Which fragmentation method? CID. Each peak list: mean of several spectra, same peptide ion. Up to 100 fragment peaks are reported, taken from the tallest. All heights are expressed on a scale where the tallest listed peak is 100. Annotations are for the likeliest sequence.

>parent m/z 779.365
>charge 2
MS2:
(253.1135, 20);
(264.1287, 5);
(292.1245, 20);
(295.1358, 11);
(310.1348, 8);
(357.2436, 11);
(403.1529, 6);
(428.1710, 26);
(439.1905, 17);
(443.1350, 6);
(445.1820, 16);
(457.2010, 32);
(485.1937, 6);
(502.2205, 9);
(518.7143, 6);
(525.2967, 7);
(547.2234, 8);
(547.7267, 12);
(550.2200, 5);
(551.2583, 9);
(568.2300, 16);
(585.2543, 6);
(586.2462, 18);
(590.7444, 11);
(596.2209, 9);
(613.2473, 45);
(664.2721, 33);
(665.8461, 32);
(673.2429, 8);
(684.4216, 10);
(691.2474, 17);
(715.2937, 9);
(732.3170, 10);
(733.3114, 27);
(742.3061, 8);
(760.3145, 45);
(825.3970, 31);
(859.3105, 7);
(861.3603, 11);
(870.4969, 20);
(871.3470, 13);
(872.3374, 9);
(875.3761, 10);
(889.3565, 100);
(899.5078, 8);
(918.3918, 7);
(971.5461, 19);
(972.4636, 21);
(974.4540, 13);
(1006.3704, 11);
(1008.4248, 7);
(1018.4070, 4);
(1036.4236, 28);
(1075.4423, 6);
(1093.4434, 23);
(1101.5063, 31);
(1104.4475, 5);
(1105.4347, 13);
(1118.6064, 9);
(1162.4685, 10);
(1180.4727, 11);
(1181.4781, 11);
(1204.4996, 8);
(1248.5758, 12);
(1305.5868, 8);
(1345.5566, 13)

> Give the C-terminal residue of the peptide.
Phenylalanine, written F.

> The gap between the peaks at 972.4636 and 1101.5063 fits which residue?
Peak-to-peak difference 129.0427; matches glutamate (E), residue mass 129.0426.

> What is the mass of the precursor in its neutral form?
1556.715 Da, calculated as (m/z − 1.00728) × 2.

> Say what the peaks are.
y2	253.1135
y3	310.1348
y4	457.2010
y5	586.2462
y6	733.3114
y7	861.3603
y8	918.3918
y10	1104.4475
y13	1345.5566
b6	525.2967
b9	825.3970
b10	972.4636
b11	1101.5063
b12	1248.5758
b13	1305.5868
y3-H2O	292.1245
y4-H2O	439.1905
y5-H2O	568.2300
y6-H2O	715.2937
internal PGSAD	428.1710
internal PGSADG	485.1937

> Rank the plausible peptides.
VIPGSADGQFEFGSF, 0.99

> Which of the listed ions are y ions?
y2, y3, y4, y5, y6, y7, y8, y10 and y13.

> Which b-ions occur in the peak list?
b6, b9, b10, b11, b12 and b13.

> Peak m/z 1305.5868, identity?
The annotation at m/z 1305.5868 is b13, which stands for the first 13 residues (VIPGSADGQFEFG), charge 1+.